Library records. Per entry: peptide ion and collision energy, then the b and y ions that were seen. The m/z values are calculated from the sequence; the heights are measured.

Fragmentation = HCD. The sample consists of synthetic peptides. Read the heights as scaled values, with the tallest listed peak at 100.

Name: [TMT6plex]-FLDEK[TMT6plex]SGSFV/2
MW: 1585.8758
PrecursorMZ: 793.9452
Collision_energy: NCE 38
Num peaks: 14
265.155 6 y2+
377.239 67 b1+
490.323 26 b2+
546.329 19 b5++
589.845 10 b6++
605.350 100 b3+
618.355 19 b7++
661.871 43 b8++
734.392 24 b4+
735.406 31 b9++
853.498 20 y6+
982.541 34 y7+
1097.568 16 y8+
1210.652 14 y9+

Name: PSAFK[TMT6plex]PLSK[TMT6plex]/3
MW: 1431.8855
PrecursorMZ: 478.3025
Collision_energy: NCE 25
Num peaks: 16
185.092 10 b2+
256.129 7 b3+
337.226 15 y4++
376.276 4 y1+
380.731 100 b5++
403.198 4 b4+
429.258 4 b6++
463.308 15 y2+
485.800 4 b7++
515.855 20 y5++
529.316 1 b8++
589.389 13 y6++
624.908 21 y7++
668.424 26 y8++
673.445 87 y4+
760.456 8 b5+

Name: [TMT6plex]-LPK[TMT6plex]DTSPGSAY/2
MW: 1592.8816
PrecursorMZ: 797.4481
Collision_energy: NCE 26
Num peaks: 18
182.081 3 y1+
253.118 2 y2+
343.254 58 b1+
494.225 44 y5+
507.323 9 b5++
550.839 40 b6++
581.257 4 y6+
599.366 3 b7++
626.325 11 y10++
627.877 17 b8++
671.393 64 b9++
682.304 9 y7+
706.911 100 b10++
912.592 22 b4+
1013.640 6 b5+
1100.672 37 b6+
1251.642 75 y10+
1254.746 3 b8+

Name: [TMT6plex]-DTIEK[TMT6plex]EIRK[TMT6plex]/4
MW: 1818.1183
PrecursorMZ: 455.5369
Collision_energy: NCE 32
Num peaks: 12
323.234 100 y3++
345.197 5 b1+
376.276 11 y1+
377.925 15 y5+++
446.245 8 b2+
481.957 3 b8+++
492.317 13 y8+++
523.318 13 b5++
559.329 7 b3+
587.840 87 b6++
644.382 2 b7++
688.371 5 b4+

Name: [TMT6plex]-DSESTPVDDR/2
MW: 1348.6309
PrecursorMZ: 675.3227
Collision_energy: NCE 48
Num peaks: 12
175.119 91 y1+
290.146 100 y2+
345.197 25 b1+
405.173 4 y3+
432.229 11 b2+
561.272 24 b3+
601.294 9 y5+
648.304 22 b4+
702.342 2 y6+
749.352 12 b5+
789.374 5 y7+
1005.448 5 y9+

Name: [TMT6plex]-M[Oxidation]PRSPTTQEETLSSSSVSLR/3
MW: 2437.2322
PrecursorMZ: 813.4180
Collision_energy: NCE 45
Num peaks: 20
175.119 100 y1+
288.203 13 y2+
375.235 16 y3+
377.206 13 b1+
474.303 13 y4+
561.336 15 y5+
647.828 5 y12++
648.367 27 y6+
701.845 6 b10++
711.857 16 y13++
717.392 7 b4+
735.400 35 y7+
822.432 73 y8+
935.516 48 y9+
1031.524 17 y19++
1036.563 45 y10+
1165.606 25 y11+
1294.649 17 y12+
1422.707 10 y13+
1721.855 9 y16+

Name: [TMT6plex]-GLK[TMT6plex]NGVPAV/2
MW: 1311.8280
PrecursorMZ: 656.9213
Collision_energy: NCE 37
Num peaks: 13
189.123 4 y2+
286.176 36 y3+
400.276 3 b2+
436.292 7 b4++
464.803 61 b5++
513.829 8 y8++
514.337 100 b6++
562.863 5 b7++
598.382 17 b8++
757.534 2 b3+
928.598 15 b5+
1026.651 1 y8+
1027.666 16 b6+

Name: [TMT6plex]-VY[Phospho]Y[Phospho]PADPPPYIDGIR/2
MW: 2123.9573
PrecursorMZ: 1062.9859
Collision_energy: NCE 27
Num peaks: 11
175.119 3 y1+
329.239 6 b1+
345.224 12 y3+
460.251 2 y4+
572.268 3 b2+
815.298 4 b3+
833.452 2 y7+
930.504 2 y8+
983.388 2 b5+
1027.557 100 y9+
1098.415 90 b6+

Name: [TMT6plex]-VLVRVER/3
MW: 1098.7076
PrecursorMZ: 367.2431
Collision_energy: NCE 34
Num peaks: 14
175.119 76 y1+
202.119 4 y3++
280.169 3 y4++
304.162 25 y2+
329.239 76 b1+
329.703 5 y5++
349.250 31 b4++
386.245 19 y6++
398.784 6 b5++
403.230 51 y3+
442.323 100 b2+
463.305 17 b6++
541.391 18 b3+
771.484 4 y6+

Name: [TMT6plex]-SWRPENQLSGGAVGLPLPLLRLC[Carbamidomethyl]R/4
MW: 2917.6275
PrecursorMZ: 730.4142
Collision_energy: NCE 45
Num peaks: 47
175.119 28 y1+
317.202 10 b1+
330.195 3 b3++
335.150 5 y2+
359.213 4 y5++
415.755 1 y6++
443.243 8 b5++
448.234 11 y3+
464.281 18 y7++
500.264 8 b6++
503.282 8 b2+
512.313 2 y14+++
520.823 2 y8++
564.293 23 b7++
569.350 19 y9++
604.335 2 y4+
620.835 15 b8++
625.892 1 y10++
654.403 6 y11++
659.383 6 b3+
664.351 12 b9++
692.862 20 b10++
703.937 3 y12++
717.419 2 y5+
721.373 100 b11++
739.455 2 y13++
756.891 78 b12++
767.966 3 y14++
796.477 6 y15++
806.426 17 b13++
834.936 37 b14++
839.993 8 y16++
891.478 2 b15++
896.535 3 y17++
927.556 13 y7+
999.521 5 b6+
1040.640 2 y8+
1127.579 4 b7+
1130.633 3 y21++
1137.693 9 y9+
1240.664 3 b8+
1301.724 2 y23++
1307.798 3 y11+
1327.696 3 b9+
1441.739 2 b11+
1512.776 7 b12+
1668.865 2 b14+

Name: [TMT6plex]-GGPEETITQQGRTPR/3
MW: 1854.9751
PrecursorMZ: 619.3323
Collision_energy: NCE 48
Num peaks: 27
175.119 52 y1+
272.172 45 y2+
287.192 25 b1+
293.675 2 y5++
344.213 100 b2+
357.704 3 y6++
373.219 17 y3+
421.733 3 y7++
441.266 6 b3+
472.257 4 y8++
528.799 2 y9++
570.308 87 b4+
579.323 4 y10++
586.342 3 y5+
643.844 3 y11++
699.351 72 b5+
708.365 1 y12++
714.401 2 y6+
742.389 2 b12++
756.892 2 y13++
785.403 3 y14++
800.399 30 b6+
841.439 3 b14++
842.459 3 y7+
913.483 4 b7+
943.507 3 y8+
1142.589 1 b9+

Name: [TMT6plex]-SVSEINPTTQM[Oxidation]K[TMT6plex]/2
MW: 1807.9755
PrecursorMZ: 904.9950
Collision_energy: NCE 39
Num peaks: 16
317.202 50 b1+
376.276 33 y1+
416.271 34 b2+
503.303 28 b3+
523.311 4 y2+
632.345 100 b4+
651.370 3 y3+
745.429 36 b5+
752.417 2 y4+
859.472 51 b6+
950.518 5 y6+
956.525 3 b7+
1057.573 4 b8+
1064.561 2 y7+
1158.620 3 b9+
1286.679 3 b10+

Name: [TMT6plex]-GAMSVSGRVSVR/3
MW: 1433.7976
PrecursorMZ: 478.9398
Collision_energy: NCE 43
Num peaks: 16
175.119 100 y1+
274.187 5 y2+
287.192 22 b1+
358.229 75 b2+
361.219 16 y3+
460.288 16 y4+
473.775 5 y9++
488.266 12 b8++
489.269 57 b3+
539.295 3 y10++
576.301 53 b4+
630.850 2 b11++
675.370 7 b5+
760.442 5 y7+
819.423 4 b7+
946.543 2 y9+